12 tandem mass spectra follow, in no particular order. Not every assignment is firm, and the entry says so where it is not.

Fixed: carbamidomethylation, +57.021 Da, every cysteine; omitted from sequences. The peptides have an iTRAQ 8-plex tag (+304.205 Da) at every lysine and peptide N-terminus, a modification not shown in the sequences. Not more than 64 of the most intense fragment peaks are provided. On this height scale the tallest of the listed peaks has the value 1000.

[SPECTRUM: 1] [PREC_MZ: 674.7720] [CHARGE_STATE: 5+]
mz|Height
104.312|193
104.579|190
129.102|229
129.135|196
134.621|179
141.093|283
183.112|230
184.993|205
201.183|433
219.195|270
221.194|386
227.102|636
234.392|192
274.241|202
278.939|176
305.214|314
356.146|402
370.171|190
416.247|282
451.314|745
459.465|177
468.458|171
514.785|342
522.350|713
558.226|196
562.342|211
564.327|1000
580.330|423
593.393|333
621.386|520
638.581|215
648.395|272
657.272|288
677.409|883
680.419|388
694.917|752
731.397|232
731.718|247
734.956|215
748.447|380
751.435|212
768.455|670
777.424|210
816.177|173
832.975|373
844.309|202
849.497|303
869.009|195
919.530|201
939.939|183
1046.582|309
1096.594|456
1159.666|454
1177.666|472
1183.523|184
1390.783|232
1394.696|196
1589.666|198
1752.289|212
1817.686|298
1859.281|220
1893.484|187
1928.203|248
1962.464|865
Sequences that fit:
1. TSAIATQSIPEETAEFFKESAAK at M+1 [99%]
Intensity explained: 51%
Measured neutral mass: 3368.824 Da (M+1 peak)
Stretches of unproven order: T1-A3, Q7-I9, P10-A14, K18-E19
Ions assigned: PE internal (227.102), whole tag (305.214), PEE internal (356.146), y1 (451.314), y2 (522.350), KE internal (562.342), b3 (564.327), y3 (593.393), y6++ (621.386), PEETAE internal (657.272), b4 (677.409), y4 (680.419), y7++ (694.917), y14+++ (731.397), b5 (748.447), y8++ (768.455), y9++ (832.975), b6 (849.497), b8-H2O (1046.582), y14++ (1096.594), b9-H2O (1159.666), b9 (1177.666)

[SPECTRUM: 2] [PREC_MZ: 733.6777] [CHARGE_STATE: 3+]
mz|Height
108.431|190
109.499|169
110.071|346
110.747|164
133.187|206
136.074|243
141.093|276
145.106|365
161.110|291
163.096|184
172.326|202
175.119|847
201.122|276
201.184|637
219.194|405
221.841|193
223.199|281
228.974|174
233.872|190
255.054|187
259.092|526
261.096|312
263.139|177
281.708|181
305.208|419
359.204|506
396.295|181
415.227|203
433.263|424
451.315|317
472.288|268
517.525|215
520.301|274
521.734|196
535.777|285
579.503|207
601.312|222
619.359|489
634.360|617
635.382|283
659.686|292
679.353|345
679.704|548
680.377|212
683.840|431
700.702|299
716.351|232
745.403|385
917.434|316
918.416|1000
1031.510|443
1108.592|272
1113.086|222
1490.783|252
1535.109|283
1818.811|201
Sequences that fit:
1. QSVGS[+79.9663]PNNLSN[+0.9840]DELPSR [90%]
Intensity explained: 31%
Measured neutral mass: 2198.011 Da
Stretches of unproven order: G4-N8, S10-N11, P15-S16
Ions assigned: y1 (175.119), whole tag (305.208), y3 (359.204), b1 (433.263), y4 (472.288), b2 (520.301), y5 (601.312), b3 (619.359), y6 (716.351), b5-H3PO4 (745.403), y8 (918.416), y9 (1031.510)

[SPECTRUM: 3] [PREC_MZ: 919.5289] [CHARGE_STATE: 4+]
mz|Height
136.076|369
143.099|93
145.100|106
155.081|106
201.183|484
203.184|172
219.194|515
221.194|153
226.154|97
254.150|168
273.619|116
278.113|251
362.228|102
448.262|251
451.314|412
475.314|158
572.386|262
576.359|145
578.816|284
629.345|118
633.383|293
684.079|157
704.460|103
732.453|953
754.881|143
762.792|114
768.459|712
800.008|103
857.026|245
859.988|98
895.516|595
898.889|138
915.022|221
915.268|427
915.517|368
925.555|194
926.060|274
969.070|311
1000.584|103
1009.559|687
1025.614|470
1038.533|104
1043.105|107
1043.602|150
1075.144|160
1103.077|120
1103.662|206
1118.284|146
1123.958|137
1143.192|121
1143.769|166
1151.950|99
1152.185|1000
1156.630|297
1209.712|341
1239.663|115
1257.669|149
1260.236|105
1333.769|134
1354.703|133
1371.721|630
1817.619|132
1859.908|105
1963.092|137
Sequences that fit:
1. GLTGVYNFTNPGVISHNQVLDLFKK at M+1 [90%]
2. GLTGVYNFTN[+0.9840]PGVISHNQVLDLFKK [5%]
Deamidation and a 13C precursor both add about 1 Da.
Intensity explained: 70%
Measured neutral mass: 3674.086 Da (M+1 peak)
Stretches of unproven order: Q18-D21, L22-K24
Ions assigned (best match): imm. Y (136.076), PG internal (155.081), PGV internal (254.150), YN internal (278.113), b1 (362.228), y1 (451.314), b2 (475.314), y4++ (572.386), b3 (576.359), b4 (633.383), y12+++ (684.079), a5 (704.460), b5 (732.453), y15+++ (768.459), y8++ (800.008), y9++ (857.026), b6 (895.516), p-NH3++++ (915.022), p-NH3++++ isotope (915.268), p-NH3++++ 2nd isotope (915.517), y10++ (925.555), y10++ isotope (926.060), y11++ (969.070), b7 (1009.559), y12++ (1025.614), b17++ (1038.533), y13++ (1075.144), y14++ (1103.662), y15-H2O++ (1143.192), y4 (1143.769), y15++ (1152.185), b8 (1156.630), b9-H2O (1239.663), b9 (1257.669), b10-NH3 (1354.703), b10 (1371.721)

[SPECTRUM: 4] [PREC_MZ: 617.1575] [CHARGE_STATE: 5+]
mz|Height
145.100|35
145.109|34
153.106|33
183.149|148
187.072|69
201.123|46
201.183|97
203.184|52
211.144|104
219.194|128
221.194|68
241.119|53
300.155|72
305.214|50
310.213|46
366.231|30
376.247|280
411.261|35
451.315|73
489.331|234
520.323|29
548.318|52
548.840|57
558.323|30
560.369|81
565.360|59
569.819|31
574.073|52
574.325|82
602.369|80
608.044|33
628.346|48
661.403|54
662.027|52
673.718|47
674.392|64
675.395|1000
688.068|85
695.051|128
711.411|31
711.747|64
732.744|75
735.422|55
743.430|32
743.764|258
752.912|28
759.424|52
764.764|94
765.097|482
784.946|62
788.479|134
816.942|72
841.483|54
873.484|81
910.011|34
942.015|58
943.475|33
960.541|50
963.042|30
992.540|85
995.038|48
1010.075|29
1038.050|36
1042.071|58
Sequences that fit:
1. AIADIPIVTHIQKESSGM[+15.9949]NK at M+1 [99%]
Intensity explained: 69%
Measured neutral mass: 3080.751 Da (M+1 peak)
Stretches of unproven order: K13-E14, S15-M18
Ions assigned: IP-CO internal (183.149), AD internal (187.072), VT internal (201.123), IP internal (211.144), IAD internal (300.155), whole tag (305.214), PIV internal (310.213), b1 (376.247), PIVT internal (411.261), y1 (451.315), b2 (489.331), PIVTH internal (548.318), b3 (560.369), y2 (565.360), y11+++ (628.346), PIVTHI internal (661.403), y12+++ (662.027), b4 (675.395), y13+++ (695.051), y14+++ (732.744), y8++ (752.912), y15+++ (765.097), y9-CH4SO++ (784.946), b5 (788.479), y9++ (816.942), y10-CH4SO++ (841.483), y10++ (873.484), y11-CH4SO++ (910.011), y11++ (942.015), y6 (943.475), y12-CH4SO++ (960.541), y12++ (992.540), y13-CH4SO++ (1010.075), y13++ (1042.071)

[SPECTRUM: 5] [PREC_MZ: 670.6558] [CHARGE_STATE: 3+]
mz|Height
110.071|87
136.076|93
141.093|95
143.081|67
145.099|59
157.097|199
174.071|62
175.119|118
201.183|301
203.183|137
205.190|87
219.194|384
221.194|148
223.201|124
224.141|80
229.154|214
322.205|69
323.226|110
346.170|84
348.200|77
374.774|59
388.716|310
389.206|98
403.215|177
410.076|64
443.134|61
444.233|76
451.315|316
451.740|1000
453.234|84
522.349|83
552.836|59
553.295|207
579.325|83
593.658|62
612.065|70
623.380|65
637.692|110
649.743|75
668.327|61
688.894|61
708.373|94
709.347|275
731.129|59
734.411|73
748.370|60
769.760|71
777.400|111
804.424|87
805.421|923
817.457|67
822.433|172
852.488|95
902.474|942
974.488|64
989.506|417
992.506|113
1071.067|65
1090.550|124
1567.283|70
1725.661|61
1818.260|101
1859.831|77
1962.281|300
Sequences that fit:
1. M[+15.9949]TSS[+79.9663]ITSPPEQYLR [50%]
2. M[+15.9949]TS[+79.9663]SITSPPEQYLR [45%]
Same sequence; the site is what is uncertain.
Measured neutral mass: 2008.946 Da
Ions assigned (best match): imm. Y (136.076), y1 (175.119), y5-NH3++ (346.170), y6++ (403.215), y7++ (451.740), b2 (553.295), y4 (579.325), y5 (708.373), b4-H3PO4 (709.347), y6 (805.421), b5-H3PO4 (822.433), y7 (902.474), y8 (989.506), y9 (1090.550)

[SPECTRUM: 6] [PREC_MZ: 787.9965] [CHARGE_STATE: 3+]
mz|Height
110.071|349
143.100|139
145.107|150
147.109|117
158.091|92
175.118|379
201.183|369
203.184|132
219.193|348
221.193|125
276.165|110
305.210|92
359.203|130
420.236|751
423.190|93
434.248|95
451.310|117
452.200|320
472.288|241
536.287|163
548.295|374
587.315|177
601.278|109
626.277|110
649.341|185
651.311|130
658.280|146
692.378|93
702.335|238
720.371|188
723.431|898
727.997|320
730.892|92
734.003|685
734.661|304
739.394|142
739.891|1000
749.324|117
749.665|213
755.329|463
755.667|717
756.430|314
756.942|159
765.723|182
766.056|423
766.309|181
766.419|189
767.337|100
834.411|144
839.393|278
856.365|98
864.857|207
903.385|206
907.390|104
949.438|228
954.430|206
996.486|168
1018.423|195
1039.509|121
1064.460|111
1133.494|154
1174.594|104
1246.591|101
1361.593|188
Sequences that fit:
1. DQTANDDS[+79.9663]LDHDDIM[+15.9949]TR [99%]
Intensity explained: 52%
Measured neutral mass: 2360.968 Da
Stretches of unproven order: S8-L9
Ions assigned: imm. H (110.071), y1-NH3 (158.091), y1 (175.118), y2 (276.165), whole tag (305.210), y3-CH4SO (359.203), b1 (420.236), y3 (423.190), y7++ (452.200), y4-CH4SO (472.288), y4 (536.287), b2 (548.295), y5-CH4SO (587.315), b3 (649.341), y5 (651.311), y11-H3PO4++ (658.280), a4 (692.378), y6-CH4SO (702.335), b4 (720.371), y6-NH3 (749.324), p-H3PO4+++ (755.329), p-H3PO4+++ isotope (755.667), y6 (766.309), b5 (834.411), y7-CH4SO (839.393), b12++ (856.365), b13-H3PO4++ (864.857), y7 (903.385), b6 (949.438), y8-CH4SO (954.430), y8 (1018.423), b7 (1064.460), b8-H3PO4 (1133.494), b9-H3PO4 (1246.591), b10-H3PO4 (1361.593)

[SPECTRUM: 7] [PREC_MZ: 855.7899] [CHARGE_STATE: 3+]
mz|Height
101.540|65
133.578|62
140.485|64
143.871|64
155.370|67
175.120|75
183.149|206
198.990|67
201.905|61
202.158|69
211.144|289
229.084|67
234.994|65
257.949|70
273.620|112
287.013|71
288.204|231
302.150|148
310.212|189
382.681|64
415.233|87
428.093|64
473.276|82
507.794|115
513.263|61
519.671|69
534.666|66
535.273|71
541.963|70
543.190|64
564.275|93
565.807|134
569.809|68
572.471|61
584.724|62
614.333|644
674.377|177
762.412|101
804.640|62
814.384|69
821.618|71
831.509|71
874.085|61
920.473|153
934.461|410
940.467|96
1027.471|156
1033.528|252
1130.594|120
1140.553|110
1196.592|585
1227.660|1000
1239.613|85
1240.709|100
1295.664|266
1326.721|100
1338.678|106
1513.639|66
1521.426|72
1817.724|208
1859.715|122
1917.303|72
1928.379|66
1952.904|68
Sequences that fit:
1. SAQT[+79.9663]PTGIVVPPISTSIEDLR [85%]
2. S[+79.9663]AQTPTGIVVPPISTSIEDLR [10%]
Same sequence; the site is what is uncertain.
Intensity explained: 39%
Measured neutral mass: 2564.348 Da
Stretches of unproven order: S1-G7, S14-D19
Ions assigned (best match): y1 (175.120), y2 (288.204), y10++ (565.807), y11++ (614.333), b4-H3PO4 (674.377), y8 (920.473), b7 (1027.471), y9 (1033.528), y10 (1130.594), b8 (1140.553), y11 (1227.660), b9 (1239.613), b10-H3PO4 (1240.709), y12 (1326.721), b10 (1338.678)

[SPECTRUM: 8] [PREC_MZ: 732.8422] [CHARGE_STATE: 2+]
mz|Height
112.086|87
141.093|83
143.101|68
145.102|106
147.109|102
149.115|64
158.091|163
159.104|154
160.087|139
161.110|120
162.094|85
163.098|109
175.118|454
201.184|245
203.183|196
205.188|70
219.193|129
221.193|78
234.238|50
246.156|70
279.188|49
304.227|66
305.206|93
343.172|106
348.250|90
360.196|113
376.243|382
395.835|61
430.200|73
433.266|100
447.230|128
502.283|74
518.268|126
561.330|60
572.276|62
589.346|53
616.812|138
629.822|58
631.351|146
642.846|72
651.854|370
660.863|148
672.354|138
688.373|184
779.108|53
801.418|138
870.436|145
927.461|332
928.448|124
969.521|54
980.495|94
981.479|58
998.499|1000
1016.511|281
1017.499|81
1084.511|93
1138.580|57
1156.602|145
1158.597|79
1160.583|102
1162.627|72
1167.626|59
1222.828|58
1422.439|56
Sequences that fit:
1. AGS[+79.9663]SM[+15.9949]LASNAR [75%]
2. AGSS[+79.9663]M[+15.9949]LASNAR [20%]
Same sequence; the site is what is uncertain.
Measured neutral mass: 1463.670 Da
Ions assigned (best match): imm. R-NH3 (112.086), y1-NH3 (158.091), y1 (175.118), y2 (246.156), y3-NH3 (343.172), a1 (348.250), y3 (360.196), b1 (376.243), y4-NH3 (430.200), b2 (433.266), y4 (447.230), y5 (518.268), a3 (572.276), y6 (631.351), y8-CH4SO (801.418)

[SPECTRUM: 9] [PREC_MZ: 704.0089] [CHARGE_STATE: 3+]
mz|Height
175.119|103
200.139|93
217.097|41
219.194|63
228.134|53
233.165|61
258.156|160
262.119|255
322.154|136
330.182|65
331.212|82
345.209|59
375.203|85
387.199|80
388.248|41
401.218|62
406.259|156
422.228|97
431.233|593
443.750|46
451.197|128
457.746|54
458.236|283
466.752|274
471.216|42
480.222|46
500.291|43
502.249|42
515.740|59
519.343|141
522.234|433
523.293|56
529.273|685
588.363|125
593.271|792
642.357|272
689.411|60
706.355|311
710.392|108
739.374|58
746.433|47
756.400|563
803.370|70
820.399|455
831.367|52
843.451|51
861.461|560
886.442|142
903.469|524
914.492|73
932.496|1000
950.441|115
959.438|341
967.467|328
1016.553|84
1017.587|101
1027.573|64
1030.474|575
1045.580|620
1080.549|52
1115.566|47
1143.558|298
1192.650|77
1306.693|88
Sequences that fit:
1. TLS[+79.9663]TGDALFNLAAEM[+15.9949]R [85%]
2. TLST[+79.9663]GDALFNLAAEM[+15.9949]R [15%]
Same sequence; the site is what is uncertain.
Intensity explained: 81%
Measured neutral mass: 2109.005 Da
Stretches of unproven order: S3-D6
Ions assigned (best match): y1 (175.119), NL-CO internal (200.139), y3-H2O++ (217.097), NL internal (228.134), y2-CH4SO (258.156), FN internal (262.119), y2 (322.154), LFN internal (375.203), y3-CH4SO (387.199), b1 (406.259), y3 (451.197), y4-CH4SO (458.236), b2 (519.343), y4 (522.234), y5-CH4SO (529.273), b3-H3PO4 (588.363), y5 (593.271), y6-CH4SO (642.357), b4-H3PO4 (689.411), y6 (706.355), b5-H3PO4 (746.433), y7-CH4SO (756.400), y7-NH3 (803.370), y7 (820.399), b6-H3PO4 (861.461), y8-CH4SO (903.469), b7-H3PO4 (932.496), y8-NH3 (950.441), b6 (959.438), y8 (967.467), y9-CH4SO (1016.553), b7 (1030.474), b8-H3PO4 (1045.580), y9 (1080.549), a8 (1115.566), b8 (1143.558), b9-H3PO4 (1192.650), b10-H3PO4 (1306.693)

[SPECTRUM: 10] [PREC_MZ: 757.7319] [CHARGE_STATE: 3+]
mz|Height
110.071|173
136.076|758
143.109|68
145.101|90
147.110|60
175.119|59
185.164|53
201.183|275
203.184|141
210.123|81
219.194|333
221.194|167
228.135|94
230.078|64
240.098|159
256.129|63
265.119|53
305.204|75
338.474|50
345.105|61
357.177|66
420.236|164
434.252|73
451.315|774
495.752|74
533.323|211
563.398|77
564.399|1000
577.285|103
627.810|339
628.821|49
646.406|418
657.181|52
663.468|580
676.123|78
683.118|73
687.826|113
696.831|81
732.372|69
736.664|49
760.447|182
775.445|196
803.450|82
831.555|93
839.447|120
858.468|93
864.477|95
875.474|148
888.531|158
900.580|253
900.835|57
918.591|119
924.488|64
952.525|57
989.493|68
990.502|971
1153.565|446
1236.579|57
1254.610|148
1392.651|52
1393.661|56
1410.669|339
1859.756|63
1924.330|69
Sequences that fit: no confident match
Measured neutral mass: 2270.174 Da

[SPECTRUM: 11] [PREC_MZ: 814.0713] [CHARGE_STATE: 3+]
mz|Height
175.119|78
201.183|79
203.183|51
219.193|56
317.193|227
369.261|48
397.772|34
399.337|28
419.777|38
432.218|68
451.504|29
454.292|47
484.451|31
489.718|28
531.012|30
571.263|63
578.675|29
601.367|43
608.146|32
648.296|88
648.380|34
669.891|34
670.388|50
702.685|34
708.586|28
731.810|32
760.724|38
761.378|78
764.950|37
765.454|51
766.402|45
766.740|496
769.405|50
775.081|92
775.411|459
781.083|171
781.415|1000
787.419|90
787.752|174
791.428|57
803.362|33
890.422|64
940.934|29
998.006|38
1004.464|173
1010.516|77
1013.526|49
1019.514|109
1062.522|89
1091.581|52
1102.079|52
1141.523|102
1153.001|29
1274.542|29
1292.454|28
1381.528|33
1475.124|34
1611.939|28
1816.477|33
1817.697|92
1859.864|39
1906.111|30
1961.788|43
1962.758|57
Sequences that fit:
1. KTS[+79.9663]FFHNELSEDAAR [90%]
2. KT[+79.9663]SFFHNELSEDAAR [10%]
Same sequence; the site is what is uncertain.
Intensity explained: 43%
Measured neutral mass: 2439.192 Da
Stretches of unproven order: T2-F5, S10-E11
Ions assigned (best match): y1 (175.119), y3 (317.193), b1++ (369.261), y4 (432.218), b3-H3PO4++ (454.292), y10++ (571.263), b5-H3PO4++ (601.367), y6 (648.296), b6-H3PO4++ (669.891), b6-H3PO4++ isotope (670.388), y7 (761.378), p-H3PO4+++ (781.415), b8-H3PO4++ (791.428), y14-H3PO4++ (803.362), y8 (890.422), y9 (1004.464), b12-H3PO4++ (1013.526), b12++ (1062.522), y10 (1141.523)

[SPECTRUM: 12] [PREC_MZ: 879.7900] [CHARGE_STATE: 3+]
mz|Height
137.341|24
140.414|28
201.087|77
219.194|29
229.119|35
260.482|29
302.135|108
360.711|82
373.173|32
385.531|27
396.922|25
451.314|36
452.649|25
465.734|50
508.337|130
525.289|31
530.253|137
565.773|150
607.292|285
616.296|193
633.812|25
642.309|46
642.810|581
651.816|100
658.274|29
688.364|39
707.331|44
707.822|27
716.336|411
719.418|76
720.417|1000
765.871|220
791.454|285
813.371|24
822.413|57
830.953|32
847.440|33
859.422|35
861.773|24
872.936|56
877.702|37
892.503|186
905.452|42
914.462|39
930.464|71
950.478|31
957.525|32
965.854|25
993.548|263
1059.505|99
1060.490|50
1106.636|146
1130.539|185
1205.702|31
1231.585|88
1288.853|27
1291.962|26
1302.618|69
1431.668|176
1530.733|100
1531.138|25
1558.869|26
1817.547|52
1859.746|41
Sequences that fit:
1. GYYGNAEATAEVITTAPDGK at M+1 [99%]
Intensity explained: 50%
Measured neutral mass: 2636.348 Da (M+1 peak)
Stretches of unproven order: G1-Y2, G4-N5, P17-D18
Ions assigned: AE internal (201.087), EV internal (229.119), EAT internal (302.135), y4++ (360.711), AEAT internal (373.173), y1 (451.314), y2 (508.337), b2 (525.289), b3 (688.364), y4 (720.417), y5 (791.454), b5 (859.422), y6 (892.503), b6 (930.464), y7 (993.548), b7 (1059.505), y8 (1106.636), b8 (1130.539), y9 (1205.702), b9 (1231.585), b10 (1302.618), b11 (1431.668), b12 (1530.733)

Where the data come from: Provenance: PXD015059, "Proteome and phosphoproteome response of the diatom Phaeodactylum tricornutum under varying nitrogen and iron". The material is from Phaeodactylum tricornutum. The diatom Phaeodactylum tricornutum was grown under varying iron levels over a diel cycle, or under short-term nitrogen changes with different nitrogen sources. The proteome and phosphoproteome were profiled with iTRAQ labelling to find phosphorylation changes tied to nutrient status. Mass spectrometer: LTQ Orbitrap Velos.